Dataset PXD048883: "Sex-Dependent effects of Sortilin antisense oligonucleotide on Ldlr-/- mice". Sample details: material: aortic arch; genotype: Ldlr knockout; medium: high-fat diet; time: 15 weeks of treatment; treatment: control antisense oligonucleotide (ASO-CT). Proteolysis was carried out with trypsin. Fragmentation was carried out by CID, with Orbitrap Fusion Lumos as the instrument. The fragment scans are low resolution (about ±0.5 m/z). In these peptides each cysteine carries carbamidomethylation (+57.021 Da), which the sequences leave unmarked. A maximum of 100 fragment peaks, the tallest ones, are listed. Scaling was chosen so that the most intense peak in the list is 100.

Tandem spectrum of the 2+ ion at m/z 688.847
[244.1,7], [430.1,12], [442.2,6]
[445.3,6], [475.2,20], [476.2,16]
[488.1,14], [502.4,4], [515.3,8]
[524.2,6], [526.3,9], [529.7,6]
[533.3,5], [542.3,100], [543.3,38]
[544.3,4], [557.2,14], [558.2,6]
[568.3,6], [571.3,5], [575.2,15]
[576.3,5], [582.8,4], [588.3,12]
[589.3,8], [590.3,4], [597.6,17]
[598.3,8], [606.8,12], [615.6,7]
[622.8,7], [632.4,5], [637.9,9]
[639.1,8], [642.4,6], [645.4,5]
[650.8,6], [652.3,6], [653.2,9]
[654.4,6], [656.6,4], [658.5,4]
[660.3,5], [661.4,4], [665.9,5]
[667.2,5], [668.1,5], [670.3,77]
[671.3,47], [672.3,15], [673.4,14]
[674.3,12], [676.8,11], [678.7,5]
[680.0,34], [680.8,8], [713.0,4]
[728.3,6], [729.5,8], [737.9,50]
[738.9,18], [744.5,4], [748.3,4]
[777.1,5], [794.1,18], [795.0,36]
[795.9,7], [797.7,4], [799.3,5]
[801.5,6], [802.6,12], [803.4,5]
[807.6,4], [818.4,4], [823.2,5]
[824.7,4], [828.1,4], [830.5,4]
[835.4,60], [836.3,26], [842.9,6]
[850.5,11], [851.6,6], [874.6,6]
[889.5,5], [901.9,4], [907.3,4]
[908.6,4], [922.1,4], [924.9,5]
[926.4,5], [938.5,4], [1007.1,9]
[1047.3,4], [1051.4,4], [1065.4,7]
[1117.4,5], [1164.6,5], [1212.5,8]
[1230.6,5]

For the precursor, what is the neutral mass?
(m/z − 1.00728) × 2 = 1375.679 Da.

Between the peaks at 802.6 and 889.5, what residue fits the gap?
Measured gap 86.9 versus residue mass 87.0: a match to serine (S).

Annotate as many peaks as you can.
445.3 → y(4)+
542.3 → y(5)+
802.6 → y(7)+
889.5 → y(8)+
488.1 → b(4)+
575.2 → b(5)+
835.4 → b(7)+
1117.4 → b(10)+
1230.6 → b(11)+
557.2 → b(5)-H2O+
670.3 → b(6)-H2O+
818.4 → b(7)-NH3+
1212.5 → b(11)-H2O+
660.3 → a(6)+
680.0 → parent-H2O++
543.3 → y(5)+ isotope
576.3 → b(5)+ isotope
803.4 → y(7)+ isotope
836.3 → b(7)+ isotope

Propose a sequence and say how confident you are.
[Gln->pyro-Glu]-QDFNSLFPNAIK (firm)

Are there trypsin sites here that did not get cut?
No missed sites.

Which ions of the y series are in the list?
y4, y5, y7 and y8.

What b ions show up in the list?
b4, b5, b7, b10 and b11.